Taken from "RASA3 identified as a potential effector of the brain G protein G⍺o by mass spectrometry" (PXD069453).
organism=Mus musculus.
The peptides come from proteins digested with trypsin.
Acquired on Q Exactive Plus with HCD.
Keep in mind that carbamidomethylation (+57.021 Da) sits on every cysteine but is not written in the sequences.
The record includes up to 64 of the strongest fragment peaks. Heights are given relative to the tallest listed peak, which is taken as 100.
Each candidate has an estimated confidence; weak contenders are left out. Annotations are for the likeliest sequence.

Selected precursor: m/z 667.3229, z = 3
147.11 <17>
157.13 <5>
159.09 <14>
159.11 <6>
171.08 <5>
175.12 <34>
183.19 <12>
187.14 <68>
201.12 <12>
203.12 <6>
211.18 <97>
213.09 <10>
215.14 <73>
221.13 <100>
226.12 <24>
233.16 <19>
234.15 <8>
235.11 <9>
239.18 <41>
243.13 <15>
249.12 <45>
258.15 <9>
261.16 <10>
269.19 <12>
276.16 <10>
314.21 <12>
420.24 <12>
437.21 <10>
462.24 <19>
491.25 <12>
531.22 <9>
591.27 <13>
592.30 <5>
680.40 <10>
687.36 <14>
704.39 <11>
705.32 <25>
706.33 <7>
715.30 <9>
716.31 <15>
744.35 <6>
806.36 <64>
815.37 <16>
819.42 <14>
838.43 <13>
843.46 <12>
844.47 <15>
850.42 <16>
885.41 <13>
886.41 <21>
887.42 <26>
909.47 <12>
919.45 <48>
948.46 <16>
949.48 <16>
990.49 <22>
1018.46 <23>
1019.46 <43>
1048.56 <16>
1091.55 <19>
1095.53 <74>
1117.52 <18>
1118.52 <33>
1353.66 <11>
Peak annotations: 147.11 [y1]; 159.09 [Imm-W]; 221.13 [a2]; 249.12 [b2]; 258.15 [y2-H2O]; 276.16 [y2]; 462.24 [y3]; 491.25 [b4]; 531.22 [internal-TNEW]; 591.27 [y4]; 592.30 [b5]; 705.32 [y5]; 806.36 [y6]; 919.45 [y7]; 990.49 [y8]
Leading candidate: TFLETSTETALTNEWEK
Probability: 99%
Mods: none
Calculated mass: 1998.9422 Da
Share of listed intensity explained: 29%
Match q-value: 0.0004
From protein: Band 4.1-like protein 3 (Epb41l3, Q9WV92)
Taxon: Mus musculus
Neutral mass: 1998.947 Da
Order not shown by the fragments: T1-F2, L3-E4, S6-T9